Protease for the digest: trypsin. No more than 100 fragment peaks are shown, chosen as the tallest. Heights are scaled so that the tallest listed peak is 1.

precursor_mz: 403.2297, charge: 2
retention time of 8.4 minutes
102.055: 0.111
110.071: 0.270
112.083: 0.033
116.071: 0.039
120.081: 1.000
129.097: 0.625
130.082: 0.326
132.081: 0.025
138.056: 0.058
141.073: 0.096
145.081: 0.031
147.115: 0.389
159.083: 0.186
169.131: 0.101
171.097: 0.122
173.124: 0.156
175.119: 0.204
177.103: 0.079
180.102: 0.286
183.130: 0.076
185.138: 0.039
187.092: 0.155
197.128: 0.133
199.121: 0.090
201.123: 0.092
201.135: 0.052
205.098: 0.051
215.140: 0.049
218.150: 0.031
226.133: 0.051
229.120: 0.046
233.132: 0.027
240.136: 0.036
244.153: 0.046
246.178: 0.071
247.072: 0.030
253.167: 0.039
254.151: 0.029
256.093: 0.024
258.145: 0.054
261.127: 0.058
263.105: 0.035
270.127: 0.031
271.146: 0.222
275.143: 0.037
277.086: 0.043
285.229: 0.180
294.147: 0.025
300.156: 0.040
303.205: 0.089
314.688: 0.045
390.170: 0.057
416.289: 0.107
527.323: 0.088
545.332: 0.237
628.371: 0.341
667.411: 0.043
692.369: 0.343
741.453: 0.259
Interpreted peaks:
- Imm-E, 102.055
- y1, 147.115
- b2-CH4SO, 197.128
- a2, 233.132
- y2, 246.178
- b2, 261.127
- y3, 303.205
- b3, 390.170
- y4, 416.289
- y5-H2O, 527.323
- y5, 545.332
- y6-CH4SO, 628.371
- y6, 692.369
Interpretation: LM(+15.99)ELGVK
Assignment confidence: very strong, 99%
Modifications: oxidation on M2
Monoisotopic mass: 804.4415 Da
Explained intensity: 27%
Backbone bonds with an ion: 6 of 6
Order not shown by the fragments: none